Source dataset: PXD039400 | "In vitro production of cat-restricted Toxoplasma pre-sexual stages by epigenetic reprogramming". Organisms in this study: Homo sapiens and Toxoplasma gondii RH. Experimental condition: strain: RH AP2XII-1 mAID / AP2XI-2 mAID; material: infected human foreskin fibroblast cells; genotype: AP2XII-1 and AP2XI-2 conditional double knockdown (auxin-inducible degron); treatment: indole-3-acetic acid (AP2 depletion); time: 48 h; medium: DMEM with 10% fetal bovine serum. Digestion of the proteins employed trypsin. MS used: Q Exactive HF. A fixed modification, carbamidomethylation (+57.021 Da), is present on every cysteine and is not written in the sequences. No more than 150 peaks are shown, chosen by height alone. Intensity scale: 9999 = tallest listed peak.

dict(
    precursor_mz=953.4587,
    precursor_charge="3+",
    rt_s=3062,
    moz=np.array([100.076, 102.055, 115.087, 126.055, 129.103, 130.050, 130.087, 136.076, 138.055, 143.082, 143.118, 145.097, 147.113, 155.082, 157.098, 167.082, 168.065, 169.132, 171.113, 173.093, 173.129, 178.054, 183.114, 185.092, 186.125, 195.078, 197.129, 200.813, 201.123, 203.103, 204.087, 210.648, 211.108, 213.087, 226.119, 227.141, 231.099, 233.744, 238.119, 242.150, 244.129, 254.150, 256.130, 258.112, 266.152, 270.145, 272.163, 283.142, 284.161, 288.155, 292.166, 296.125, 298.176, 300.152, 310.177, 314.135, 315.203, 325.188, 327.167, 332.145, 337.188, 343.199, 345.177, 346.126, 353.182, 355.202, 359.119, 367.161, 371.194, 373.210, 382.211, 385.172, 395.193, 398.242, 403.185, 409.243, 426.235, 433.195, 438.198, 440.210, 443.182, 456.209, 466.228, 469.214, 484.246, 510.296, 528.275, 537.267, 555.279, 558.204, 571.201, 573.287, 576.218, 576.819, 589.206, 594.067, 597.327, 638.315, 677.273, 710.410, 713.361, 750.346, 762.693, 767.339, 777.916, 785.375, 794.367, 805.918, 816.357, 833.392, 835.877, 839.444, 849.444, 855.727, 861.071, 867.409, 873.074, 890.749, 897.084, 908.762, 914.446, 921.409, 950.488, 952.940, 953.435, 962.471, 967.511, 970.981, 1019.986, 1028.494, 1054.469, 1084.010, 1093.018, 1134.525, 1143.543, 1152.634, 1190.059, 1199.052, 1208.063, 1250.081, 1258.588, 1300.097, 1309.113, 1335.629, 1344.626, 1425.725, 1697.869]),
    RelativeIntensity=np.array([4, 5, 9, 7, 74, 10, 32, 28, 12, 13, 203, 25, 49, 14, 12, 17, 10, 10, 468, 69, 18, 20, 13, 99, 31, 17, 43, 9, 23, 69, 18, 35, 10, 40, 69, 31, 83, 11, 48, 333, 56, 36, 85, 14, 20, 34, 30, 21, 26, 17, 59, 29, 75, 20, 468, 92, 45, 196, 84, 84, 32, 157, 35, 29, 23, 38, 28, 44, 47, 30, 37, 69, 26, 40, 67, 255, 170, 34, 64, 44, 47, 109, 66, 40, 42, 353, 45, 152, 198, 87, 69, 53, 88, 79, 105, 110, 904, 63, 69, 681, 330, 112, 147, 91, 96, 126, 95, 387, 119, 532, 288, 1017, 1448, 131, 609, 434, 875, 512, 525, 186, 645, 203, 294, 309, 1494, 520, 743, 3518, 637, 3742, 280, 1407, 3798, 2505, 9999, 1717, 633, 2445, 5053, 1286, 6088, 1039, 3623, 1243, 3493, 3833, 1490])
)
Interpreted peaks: 147.113 = y1 +K, 310.177 = y2 +Y, 409.243 = y3 +V, 510.296 = y4 +T, 597.327 = y5 +S, 710.410 = y6 +L, 839.444 = y7 +E, 967.511 = y8 +Q, 1152.634 = y10 +GK, 576.819 = y10^2, 1425.725 = y13 +GSE, 713.361 = y13^2, 805.918 = y15^2 +GK, 1697.869 = y16 +S, 849.444 = y16^2, 970.981 = y18^2 +NE, 1028.494 = y19^2 +D, 1093.018 = y20^2 +E, 1143.543 = y21^2 +T, 1208.063 = y22^2 +E, 1258.588 = y23^2 +T, 1309.113 = y24^2 +T, 873.074 = y24^3, 1344.626 = y25^2 +A, 171.113 = b2 +VA, 242.150 = b3 +A, 343.199 = b4 +T, 573.287 = b6 +TE, 129.103 = y1-H2O, 130.087 = y1-NH3, 292.166 = y2-H2O, 950.488 = y8-NH3, 962.471 = y18-NH3^2, 1019.986 = y19-NH3^2, 1084.010 = y20-H2O^2, 1134.525 = y21-H2O^2, 1199.052 = y22-H2O^2, 1250.081 = y23-NH3^2, 1300.097 = y24-H2O^2, 1335.629 = y25-H2O^2, 325.188 = b4-H2O, 426.235 = b5-H2O, 555.279 = b6-H2O, 785.375 = b8-H2O, 143.118 = a2, 315.203 = a4, 115.087 = int AA-CO, 143.082 = int AA, 145.097 = int AT-CO, 155.082 = int AT-H2O, 173.093 = int AT, 173.129 = int LS-CO, 183.114 = int LS-H2O, 185.092 = int TT-H2O, 186.125 = int GK, 201.123 = int LS, 203.103 = int TT, 213.087 = int TE-H2O, 226.119 = int AAT-H2O, 231.099 = int TE, 244.129 = int AAT, 270.145 = int STV-H2O, 288.155 = int STV, 314.135 = int TTE-H2O, 332.145 = int TTE, 345.177 = int AATT, 346.126 = int TED, 353.182 = int QEL-H2O, 359.119 = int EDN, 371.194 = int QEL, 403.185 = int ATTE, 433.195 = int TTET, 102.055 = immonium E, 136.076 = immonium Y
Peptide call: VAATTETEDNESGKGSEGKQELSTVYK - 0.99
PTMs: none; Monoisotopic mass: 2857.3465 Da; Share of listed intensity explained: 88%; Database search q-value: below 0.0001; From protein: SAG-related sequence protein SRS48Q (TGVEG_442290, V4Z6T0); Organism: Toxoplasma gondii